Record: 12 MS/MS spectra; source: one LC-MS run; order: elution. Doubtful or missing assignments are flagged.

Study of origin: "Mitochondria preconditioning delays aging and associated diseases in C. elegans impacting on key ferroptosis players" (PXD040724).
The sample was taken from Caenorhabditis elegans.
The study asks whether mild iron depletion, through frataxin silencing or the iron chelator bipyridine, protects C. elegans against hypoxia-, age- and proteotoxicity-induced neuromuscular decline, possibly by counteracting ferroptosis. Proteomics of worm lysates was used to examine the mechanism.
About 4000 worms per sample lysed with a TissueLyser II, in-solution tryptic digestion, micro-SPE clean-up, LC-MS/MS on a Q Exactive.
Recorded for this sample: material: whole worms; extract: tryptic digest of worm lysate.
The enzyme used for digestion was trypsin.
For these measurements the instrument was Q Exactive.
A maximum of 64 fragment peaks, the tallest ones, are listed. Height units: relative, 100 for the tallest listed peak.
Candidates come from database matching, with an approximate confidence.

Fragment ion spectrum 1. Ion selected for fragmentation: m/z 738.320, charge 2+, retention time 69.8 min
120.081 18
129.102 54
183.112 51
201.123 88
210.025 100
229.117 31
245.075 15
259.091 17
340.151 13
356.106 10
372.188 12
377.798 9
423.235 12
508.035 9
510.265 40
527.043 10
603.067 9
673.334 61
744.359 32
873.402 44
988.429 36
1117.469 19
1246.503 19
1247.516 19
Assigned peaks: 423.235 is y3 +FTR, 510.265 is y4 +S, 673.334 is y5 +Y, 744.359 is y6 +A, 873.402 is y7 +E, 988.429 is y8 +D, 1117.469 is y9 +E, 1246.503 is y10 +E, 229.117 is b2 +EV, 340.151 is b3-18, 201.123 is a2, 245.075 is int. ED, 259.091 is int. EE, 120.081 is imm F, 1247.516 is y10 M+1
Putative peptide: EVEEDEAYSFTR picked at isotope +1 (confidence 99%)

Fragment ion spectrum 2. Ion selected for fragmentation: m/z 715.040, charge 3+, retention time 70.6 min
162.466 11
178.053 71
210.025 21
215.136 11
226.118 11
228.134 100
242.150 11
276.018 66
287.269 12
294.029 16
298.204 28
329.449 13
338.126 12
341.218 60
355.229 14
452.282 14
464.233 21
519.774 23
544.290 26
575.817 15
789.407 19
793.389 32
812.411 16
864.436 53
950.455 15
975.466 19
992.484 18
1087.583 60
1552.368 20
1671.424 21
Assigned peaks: 464.233 is y4, 793.389 is y7 +TLD, 864.436 is y8 +A, 992.484 is y9 +Q, 575.817 is b10^2+, 975.466 is y9-17, 544.290 is y10-18^2+
Putative peptide: KVHQQTIDSIQATLDSETK picked at isotope +1 (confidence 60%) / something else (confidence 40%)

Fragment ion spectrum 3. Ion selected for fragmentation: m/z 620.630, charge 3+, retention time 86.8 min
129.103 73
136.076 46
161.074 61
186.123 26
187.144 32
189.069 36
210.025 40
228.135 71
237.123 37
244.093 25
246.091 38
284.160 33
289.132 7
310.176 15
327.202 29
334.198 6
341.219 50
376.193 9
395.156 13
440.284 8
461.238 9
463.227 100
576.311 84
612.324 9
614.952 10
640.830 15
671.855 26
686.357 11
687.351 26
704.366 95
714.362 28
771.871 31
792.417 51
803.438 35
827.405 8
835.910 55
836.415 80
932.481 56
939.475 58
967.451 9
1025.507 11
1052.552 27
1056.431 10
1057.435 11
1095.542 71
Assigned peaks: 376.193 is y3 +NSR, 463.227 is y4 +S, 576.311 is y5 +I, 704.366 is y6 +Q, 803.438 is y7 +V, 932.481 is y8 +E, 1095.542 is y9 +Y, 612.324 is y10^2+ +K, 640.830 is y11^2+ +G, 714.362 is y12^2+ +F, 771.871 is y13^2+ +D, 835.910 is y15^2+ +GA, 189.069 is b2 +GM, 246.091 is b3 +G, 686.357 is y6-18, 687.351 is y6-17, 827.405 is y15-17^2+, 161.074 is a2, 186.123 is int. GK, 228.135 is int. VQ, 244.093 is int. GAD, 341.219 is int. VQI, 136.076 is imm Y, 836.415 is y15^2+ M+1
Putative peptide: GMGADFGKYEVQISNSR picked at isotope +1 (confidence 99%)

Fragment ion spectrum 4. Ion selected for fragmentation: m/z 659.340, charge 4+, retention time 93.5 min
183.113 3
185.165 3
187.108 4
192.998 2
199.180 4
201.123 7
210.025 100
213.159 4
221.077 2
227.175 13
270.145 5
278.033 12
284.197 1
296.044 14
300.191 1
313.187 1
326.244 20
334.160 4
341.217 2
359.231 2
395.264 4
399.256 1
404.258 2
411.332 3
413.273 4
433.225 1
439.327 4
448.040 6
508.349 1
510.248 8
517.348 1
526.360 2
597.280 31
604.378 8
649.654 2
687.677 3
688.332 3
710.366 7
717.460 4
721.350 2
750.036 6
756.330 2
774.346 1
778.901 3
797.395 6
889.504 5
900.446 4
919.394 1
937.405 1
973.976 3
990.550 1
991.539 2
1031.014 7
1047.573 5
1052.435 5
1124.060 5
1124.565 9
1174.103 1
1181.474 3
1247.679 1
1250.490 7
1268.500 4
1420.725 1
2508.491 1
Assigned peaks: 404.258 is y3 +TKR, 517.348 is y4 +L, 604.378 is y5 +S, 717.460 is y6 +I, 359.231 is y6^2+, 889.504 is y8 +GD, 990.550 is y9 +T, 1047.573 is y10 +G, 1247.679 is y12 +SL, 710.366 is y14^2+ +GD, 778.901 is y15^2+ +H, 900.446 is y17^2+ +NE, 973.976 is y18^2+ +F, 649.654 is y18^3+, 1031.014 is y19^2+ +N, 687.677 is y19^3+, 1124.060 is y21^2+ +SV, 201.123 is b2 +LS, 183.113 is b2-18, 270.145 is b3-18, 1124.565 is y21^2+ M+1
Putative peptide: LSSVSVNFNEHGDSLGTGDISLTKR picked at isotope +1 (confidence 99%)

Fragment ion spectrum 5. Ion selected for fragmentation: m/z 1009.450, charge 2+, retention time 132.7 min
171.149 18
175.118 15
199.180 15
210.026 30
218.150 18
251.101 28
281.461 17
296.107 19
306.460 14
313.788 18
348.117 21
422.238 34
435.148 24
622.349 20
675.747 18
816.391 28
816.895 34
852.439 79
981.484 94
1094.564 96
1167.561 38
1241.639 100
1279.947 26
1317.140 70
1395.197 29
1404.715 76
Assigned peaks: 218.150 is y2 +AK, 422.238 is y4 +GF, 622.349 is y6 +SL, 852.439 is y8 +TE, 981.484 is y9 +E, 1094.564 is y10 +I, 1241.639 is y11 +F, 1404.715 is y12 +Y, 251.101 is b2 +YS, 348.117 is b3-18, 435.148 is b4-18
Putative peptide: YSDSC(+57.02)YFIETESLGFAK picked at isotope +1 (confidence 99%)

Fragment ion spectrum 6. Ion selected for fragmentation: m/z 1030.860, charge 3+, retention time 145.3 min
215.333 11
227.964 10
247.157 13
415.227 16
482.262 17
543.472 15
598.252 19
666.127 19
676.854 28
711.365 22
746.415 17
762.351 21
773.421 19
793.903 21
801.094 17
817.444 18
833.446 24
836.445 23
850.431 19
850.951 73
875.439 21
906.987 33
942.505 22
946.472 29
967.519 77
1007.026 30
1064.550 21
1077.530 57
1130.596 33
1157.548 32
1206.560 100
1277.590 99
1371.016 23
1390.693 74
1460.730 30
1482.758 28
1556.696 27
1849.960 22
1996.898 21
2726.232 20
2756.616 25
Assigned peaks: 762.351 is y6, 875.439 is y7 +I, 946.472 is y8 +A, 1206.560 is y10 +EM, 1277.590 is y11 +A, 746.415 is b7, 676.854 is b13^2+, 793.903 is b15^2+ +SF, 906.987 is b17^2+ +LL, 942.505 is b18^2+ +A, 1007.026 is b19^2+ +E, 711.365 is b14-18^2+
Putative peptide: KAFGTQIANHQGVSFLLAEMAINC(+57.02)ELAR picked at isotope +1 (confidence 90%)

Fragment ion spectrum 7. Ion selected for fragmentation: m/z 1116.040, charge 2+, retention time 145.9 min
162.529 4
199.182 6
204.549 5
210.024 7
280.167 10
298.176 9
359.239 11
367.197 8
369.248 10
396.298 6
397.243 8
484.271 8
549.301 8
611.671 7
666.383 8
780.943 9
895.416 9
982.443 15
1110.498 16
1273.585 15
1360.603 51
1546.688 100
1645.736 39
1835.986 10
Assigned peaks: 359.239 is y3 +ALR, 895.416 is y7, 982.443 is y8 +S, 1110.498 is y9 +Q, 1273.585 is y10 +Y, 1360.603 is y11 +S, 1546.688 is y12 +W, 1645.736 is y13 +V, 367.197 is b4-18, 666.383 is b7-18, 280.167 is int. LSP-18, 298.176 is int. LSP, 397.243 is int. PSLV
Putative peptide: SLSPSLVWSYQSYEEDALR picked at isotope +1 (confidence 90%)

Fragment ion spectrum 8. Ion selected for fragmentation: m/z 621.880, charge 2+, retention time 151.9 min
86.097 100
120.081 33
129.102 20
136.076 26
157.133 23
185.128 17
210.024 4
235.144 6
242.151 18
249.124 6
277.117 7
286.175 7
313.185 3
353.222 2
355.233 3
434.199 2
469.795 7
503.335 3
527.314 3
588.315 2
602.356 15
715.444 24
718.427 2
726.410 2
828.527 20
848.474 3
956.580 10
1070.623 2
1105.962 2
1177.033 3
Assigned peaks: 602.356 is y5, 715.444 is y6 +I, 828.527 is y7 +L, 956.580 is y8 +Q, 286.175 is b3 +TAI, 527.314 is b5 +QL, 469.795 is y8-18^2+, 157.133 is int. AI-28, 185.128 is int. AI, 242.151 is int. IQ, 313.185 is int. AIQ, 355.233 is int. IQL, 86.097 is imm L/I
Putative peptide: TAIQLISNLLR picked at isotope +1 (confidence 80%) / something else (confidence 20%)

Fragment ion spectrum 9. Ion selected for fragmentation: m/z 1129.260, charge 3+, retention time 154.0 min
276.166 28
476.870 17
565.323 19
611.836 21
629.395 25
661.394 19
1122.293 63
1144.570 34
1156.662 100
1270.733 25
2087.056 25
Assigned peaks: 629.395 is y7, 1156.662 is y12, 1270.733 is y13 +N
Putative peptide: TAELTHGSVVIAAITSC(+57.02)TNTSNPSVMLAAGLVAK picked at isotope +1 (confidence 50%) / TAELTHGSVVIAAITSC(+57.02)TN(+0.98)TSNPSVMLAAGLVAK (confidence 5%) / something else (confidence 45%)
The 1 Da shift has two readings: isotope or deamidation.

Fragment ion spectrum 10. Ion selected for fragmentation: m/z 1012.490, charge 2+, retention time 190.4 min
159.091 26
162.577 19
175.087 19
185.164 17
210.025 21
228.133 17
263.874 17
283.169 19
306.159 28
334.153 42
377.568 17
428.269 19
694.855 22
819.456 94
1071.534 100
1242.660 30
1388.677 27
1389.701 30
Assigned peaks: 819.456 is y7, 1071.534 is y9 +HD, 694.855 is y12^2+ +FGL, 334.153 is b2 +FW, 306.159 is a2, 159.091 is imm W
Putative peptide: FWWDFGLHDMPLGVFR picked at isotope +1 (confidence 85%) / something else (confidence 15%)

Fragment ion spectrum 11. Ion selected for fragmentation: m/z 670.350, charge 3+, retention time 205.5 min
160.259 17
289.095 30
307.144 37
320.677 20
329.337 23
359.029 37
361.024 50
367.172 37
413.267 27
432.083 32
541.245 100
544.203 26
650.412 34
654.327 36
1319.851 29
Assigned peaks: 307.144 is y2 +C(+57.02)K, 541.245 is y4 +YA, 654.327 is y5 +I
Putative peptide: NVNNDVMELLVLIYAC(+57.02)K picked at isotope +1 (confidence 55%) / something else (confidence 45%)

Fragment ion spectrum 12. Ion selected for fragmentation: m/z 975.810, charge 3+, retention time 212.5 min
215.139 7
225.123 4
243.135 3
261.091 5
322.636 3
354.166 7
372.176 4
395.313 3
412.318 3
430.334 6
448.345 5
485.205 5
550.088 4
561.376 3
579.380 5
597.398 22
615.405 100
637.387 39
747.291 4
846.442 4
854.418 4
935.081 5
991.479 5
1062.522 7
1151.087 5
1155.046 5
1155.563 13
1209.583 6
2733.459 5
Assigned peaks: 854.418 is y7, 991.479 is y8 +H, 1062.522 is y9 +A, 1209.583 is y10 +F, 846.442 is y14^2+, 1155.046 is y19^2+, 243.135 is b2 +EI, 372.176 is b3 +E, 225.123 is b2-18, 354.166 is b3-18, 485.205 is b4-18, 215.139 is a2
Putative peptide: EIEMLDEMELLQQLFAHYC(+57.02)VVSAR picked at isotope +1 (confidence 90%)